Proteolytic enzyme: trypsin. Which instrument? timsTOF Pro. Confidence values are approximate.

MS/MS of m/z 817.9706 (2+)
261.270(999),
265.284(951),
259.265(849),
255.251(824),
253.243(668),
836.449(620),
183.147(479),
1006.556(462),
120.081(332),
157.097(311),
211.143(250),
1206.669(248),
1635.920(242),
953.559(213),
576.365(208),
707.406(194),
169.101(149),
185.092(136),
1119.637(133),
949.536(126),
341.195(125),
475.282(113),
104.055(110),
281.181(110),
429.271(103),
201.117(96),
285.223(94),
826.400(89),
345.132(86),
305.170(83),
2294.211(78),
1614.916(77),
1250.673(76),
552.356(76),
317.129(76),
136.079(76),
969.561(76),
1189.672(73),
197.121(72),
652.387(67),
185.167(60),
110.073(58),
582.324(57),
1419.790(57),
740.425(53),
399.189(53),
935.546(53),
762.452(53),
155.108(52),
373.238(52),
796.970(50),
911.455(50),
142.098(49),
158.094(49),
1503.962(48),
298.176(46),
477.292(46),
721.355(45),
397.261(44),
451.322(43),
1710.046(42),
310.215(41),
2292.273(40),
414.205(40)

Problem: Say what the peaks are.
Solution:
m/z 429.271: y4
m/z 576.365: b3
m/z 707.406: b4
m/z 836.449: b5
m/z 949.536: b6
m/z 1006.556: b7
m/z 1119.637: b8
m/z 1206.669: b9

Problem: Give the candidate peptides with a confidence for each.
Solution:
#1 [TMTpro]-GTLMELGISPIVT	high, 99%